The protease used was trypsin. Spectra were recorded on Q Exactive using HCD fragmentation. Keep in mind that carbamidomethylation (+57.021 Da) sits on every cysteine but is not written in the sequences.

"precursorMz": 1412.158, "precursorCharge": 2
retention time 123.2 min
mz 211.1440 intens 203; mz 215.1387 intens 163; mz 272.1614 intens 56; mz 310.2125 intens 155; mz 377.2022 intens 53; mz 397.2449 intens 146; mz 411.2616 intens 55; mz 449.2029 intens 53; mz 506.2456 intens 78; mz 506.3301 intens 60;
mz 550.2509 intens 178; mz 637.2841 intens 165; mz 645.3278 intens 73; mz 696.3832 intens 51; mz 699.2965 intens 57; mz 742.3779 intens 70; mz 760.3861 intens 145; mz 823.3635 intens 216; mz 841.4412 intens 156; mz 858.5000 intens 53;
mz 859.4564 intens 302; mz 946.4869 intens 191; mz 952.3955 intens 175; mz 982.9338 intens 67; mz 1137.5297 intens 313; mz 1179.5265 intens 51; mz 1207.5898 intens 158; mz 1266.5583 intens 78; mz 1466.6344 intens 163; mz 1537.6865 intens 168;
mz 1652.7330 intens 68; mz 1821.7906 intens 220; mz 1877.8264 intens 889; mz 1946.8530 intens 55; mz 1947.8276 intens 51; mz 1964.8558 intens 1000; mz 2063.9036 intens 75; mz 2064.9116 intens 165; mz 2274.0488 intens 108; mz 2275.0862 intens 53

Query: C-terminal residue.
Lysine, written K.

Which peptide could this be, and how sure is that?
1. TIGYDPLVSPQDAAESNIEWMETEK (confident, 99%)

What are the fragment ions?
[(1964.8558, "y17"), (1877.8264, "y16"), (1137.5297, "y20^2+"), (859.4564, "b8"), (823.3635, "y6"), (211.1440, "internal-PL"), (946.4869, "b9"), (550.2509, "b5"), (952.3955, "y7"), (1537.6865, "y13"), (2064.9116, "y18 iso1"), (637.2841, "y5"), (1466.6344, "y12"), (215.1387, "b2"), (841.4412, "b8-18"), (310.2125, "internal-PLV"), (397.2449, "internal-PLVS"), (760.3861, "b7"), (2274.0488, "y20"), (506.2456, "y4"), (1266.5583, "y10"), (2063.9036, "y18"), (742.3779, "b7-18"), (1652.7330, "y14"), (982.9338, "y17^2+"), (272.1614, "b3"), (1946.8530, "y17-18"), (449.2029, "internal-IGYD"), (377.2022, "y3"), (1179.5265, "y9"), (1947.8276, "y17-17")]

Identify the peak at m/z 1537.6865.
mz=1537.6865; ion=y13; description=the last 13 residues (AAESNIEWMETEK), charge 1+

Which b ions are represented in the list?
b2, b3, b5, b7, b8 and b9.

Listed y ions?
y3, y4, y5, y6, y7, y9, y10, y12, y13, y14, y16, y17, y18 and y20.